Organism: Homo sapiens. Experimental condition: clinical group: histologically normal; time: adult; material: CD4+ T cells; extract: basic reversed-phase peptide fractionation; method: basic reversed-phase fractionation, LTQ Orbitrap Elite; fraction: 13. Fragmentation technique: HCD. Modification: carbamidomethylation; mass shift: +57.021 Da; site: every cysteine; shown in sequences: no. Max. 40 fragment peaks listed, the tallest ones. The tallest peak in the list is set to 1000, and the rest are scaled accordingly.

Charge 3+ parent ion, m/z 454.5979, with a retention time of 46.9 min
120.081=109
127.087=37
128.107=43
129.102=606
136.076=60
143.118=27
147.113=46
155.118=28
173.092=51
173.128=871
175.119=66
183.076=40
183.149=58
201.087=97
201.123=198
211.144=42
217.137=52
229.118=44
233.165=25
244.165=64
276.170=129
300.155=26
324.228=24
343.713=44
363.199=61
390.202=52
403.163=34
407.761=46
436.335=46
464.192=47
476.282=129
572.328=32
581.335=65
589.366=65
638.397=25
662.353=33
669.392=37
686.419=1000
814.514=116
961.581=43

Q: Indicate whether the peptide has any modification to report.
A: No reportable modification.

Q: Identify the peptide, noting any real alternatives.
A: TVEAFKPILSTR - 99%

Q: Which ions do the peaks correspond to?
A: imm(F) (120.081), int EA-28 (173.092), a2 (173.128), y1 (175.119), int EA-18 (183.076), int PI-28 (183.149), int EA (201.087), b2 (201.123), int PI (211.144), int VE (229.118), int FK (276.170), int VEA (300.155), int PIL (324.228), y6^2 (343.713), y3 (363.199), y7^2 (407.761), y4 (476.282), y10-18^2 (572.328), y10^2 (581.335), y5 (589.366), y6-17 (669.392), y6 (686.419), y7 (814.514), y8 (961.581)

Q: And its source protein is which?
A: Proteasome assembly chaperone 1 (PSMG1, O95456), residues 246 to 257.

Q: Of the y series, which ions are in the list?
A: y1, y3, y4, y5, y6, y7, y8 and y10.